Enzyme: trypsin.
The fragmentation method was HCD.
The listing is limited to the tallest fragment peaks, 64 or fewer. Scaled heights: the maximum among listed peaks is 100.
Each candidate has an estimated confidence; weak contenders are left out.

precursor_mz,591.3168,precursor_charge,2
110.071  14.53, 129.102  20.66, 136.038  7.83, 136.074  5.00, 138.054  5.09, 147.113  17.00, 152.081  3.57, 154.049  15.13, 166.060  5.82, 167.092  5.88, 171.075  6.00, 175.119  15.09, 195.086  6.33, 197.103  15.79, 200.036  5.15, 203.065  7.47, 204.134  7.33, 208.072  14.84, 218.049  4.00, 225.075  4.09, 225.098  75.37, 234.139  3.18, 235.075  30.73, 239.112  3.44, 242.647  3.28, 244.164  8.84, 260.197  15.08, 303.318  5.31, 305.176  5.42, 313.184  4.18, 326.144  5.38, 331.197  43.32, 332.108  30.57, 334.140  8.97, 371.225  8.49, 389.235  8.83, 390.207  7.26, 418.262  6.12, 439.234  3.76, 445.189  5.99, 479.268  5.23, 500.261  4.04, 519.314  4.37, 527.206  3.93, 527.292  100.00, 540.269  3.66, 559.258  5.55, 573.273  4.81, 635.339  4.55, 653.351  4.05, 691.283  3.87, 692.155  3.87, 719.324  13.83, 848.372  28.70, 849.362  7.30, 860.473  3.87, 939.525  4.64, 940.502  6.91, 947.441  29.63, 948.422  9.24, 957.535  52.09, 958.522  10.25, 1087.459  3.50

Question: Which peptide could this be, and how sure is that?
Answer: SHPNNLTLTGK - 0.99

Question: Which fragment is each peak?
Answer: b2 = 225.098, y9 = 957.535, y1-H2O = 129.102, y1 = 147.113, a2 = 197.103, imm(H) = 110.071, y2 = 204.134, y9-NH3 = 940.502, y4 = 418.262, y3 = 305.176, int PNN = 326.144, y9++ = 479.268, y9-H2O = 939.525, y5 = 519.314, y8 = 860.473, b8++ = 439.234

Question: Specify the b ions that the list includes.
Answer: b2 and b8.

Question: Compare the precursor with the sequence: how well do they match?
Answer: The calculated m/z equals 591.3173; accordingly, the error equals -0.8 ppm.

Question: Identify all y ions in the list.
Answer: y1, y2, y3, y4, y5, y8 and y9.

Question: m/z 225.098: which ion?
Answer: The ion b2 gives the peak at m/z 225.098; it corresponds to the first 2 residues (SH), charge 1+.